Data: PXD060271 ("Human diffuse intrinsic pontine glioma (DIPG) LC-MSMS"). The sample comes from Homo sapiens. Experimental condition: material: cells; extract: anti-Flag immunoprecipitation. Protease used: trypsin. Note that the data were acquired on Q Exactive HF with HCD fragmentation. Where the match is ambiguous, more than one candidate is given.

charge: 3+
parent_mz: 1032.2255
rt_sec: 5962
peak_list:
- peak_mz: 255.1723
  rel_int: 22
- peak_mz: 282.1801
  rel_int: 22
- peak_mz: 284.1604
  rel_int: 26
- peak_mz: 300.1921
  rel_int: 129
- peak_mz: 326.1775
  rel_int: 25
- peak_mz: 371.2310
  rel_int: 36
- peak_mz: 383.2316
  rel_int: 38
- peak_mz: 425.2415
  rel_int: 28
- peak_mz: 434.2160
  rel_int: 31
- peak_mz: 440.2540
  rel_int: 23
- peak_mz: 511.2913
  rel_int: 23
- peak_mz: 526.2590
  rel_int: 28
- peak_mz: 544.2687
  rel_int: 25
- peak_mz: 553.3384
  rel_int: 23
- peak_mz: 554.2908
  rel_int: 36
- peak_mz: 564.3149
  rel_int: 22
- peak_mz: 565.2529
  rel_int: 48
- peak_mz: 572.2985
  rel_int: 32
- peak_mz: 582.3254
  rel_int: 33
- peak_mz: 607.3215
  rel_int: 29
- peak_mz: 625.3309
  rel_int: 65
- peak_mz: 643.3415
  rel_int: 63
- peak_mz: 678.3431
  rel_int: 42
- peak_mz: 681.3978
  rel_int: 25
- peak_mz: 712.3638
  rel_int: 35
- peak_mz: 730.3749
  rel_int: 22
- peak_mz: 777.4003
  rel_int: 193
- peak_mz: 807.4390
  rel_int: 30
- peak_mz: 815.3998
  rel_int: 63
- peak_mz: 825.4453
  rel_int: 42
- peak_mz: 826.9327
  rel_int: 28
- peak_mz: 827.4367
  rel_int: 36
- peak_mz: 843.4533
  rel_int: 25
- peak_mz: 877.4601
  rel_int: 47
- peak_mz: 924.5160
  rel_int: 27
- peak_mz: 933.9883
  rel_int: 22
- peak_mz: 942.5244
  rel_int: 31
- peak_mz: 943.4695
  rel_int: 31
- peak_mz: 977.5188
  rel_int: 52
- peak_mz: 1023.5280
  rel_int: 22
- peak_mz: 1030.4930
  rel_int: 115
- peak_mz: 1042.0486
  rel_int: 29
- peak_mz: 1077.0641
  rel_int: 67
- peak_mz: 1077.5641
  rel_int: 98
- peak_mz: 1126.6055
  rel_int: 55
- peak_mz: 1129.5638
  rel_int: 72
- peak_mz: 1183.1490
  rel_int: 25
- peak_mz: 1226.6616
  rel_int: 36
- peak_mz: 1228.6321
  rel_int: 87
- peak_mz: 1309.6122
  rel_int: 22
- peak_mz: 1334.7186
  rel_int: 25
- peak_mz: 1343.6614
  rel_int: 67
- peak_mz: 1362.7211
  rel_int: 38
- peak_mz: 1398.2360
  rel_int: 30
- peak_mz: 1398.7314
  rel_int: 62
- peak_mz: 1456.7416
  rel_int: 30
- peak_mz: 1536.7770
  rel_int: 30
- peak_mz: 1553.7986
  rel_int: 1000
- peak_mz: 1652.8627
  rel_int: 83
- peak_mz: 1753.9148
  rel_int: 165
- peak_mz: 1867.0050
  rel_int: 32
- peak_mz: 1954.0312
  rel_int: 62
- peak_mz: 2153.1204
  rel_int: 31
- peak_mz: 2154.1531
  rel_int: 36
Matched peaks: {"434.2160": "y_3 +MQR", "565.2529": "y_4 +M", "678.3431": "y_5 +L", "815.3998": "y_6 +H", "943.4695": "y_7 +Q", "1030.4930": "y_8 +S", "1129.5638": "y_9 +V", "1343.6614": "y_11 +DV", "1456.7416": "y_12 +I", "1553.7986": "y_13 +P", "777.4003": "y_13 2+", "1652.8627": "y_14 +V", "826.9327": "y_14 2+", "1753.9148": "y_15 +T", "877.4601": "y_15 2+", "933.9883": "y_16 2+ +I", "1954.0312": "y_17 +S", "977.5188": "y_17 2+", "2153.1204": "y_19 +AQ", "1077.0641": "y_19 2+", "1126.6055": "y_20 2+ +V", "1183.1490": "y_21 2+ +L", "1226.6616": "y_22 2+ +S", "1362.7211": "y_26 2+", "1398.2360": "y_27 2+ +A", "300.1921": "b_3 +SLV", "371.2310": "b_4 +A", "572.2985": "b_7 +GGS", "643.3415": "b_8 +A", "730.3749": "b_9 +S", "843.4533": "b_10 +L", "942.5244": "b_11 +V", "1867.0050": "b_20", "1536.7770": "y_13-NH3", "282.1801": "b_3-H2O", "554.2908": "b_7-H2O", "625.3309": "b_8-H2O", "712.3638": "b_9-H2O", "825.4453": "b_10-H2O", "924.5160": "b_11-H2O", "425.2415": "VPID internal", "827.4367": "y_14 2+ isotope", "1077.5641": "y_19 2+ isotope", "1398.7314": "y_27 2+ isotope"}
Match: SLVAGGSASLVAQSITVPIDVVSQHLMMQR
ID confidence: 99%
Alternatives: n/a
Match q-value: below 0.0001; Protein match: Solute carrier family 25 member 44 (SLC25A44, Q96H78); Location: 112-141; Measured neutral mass: 3093.655 Da; Residues the ladder does not order: S1-V3, G5-S7, A12-Q13, M28-R30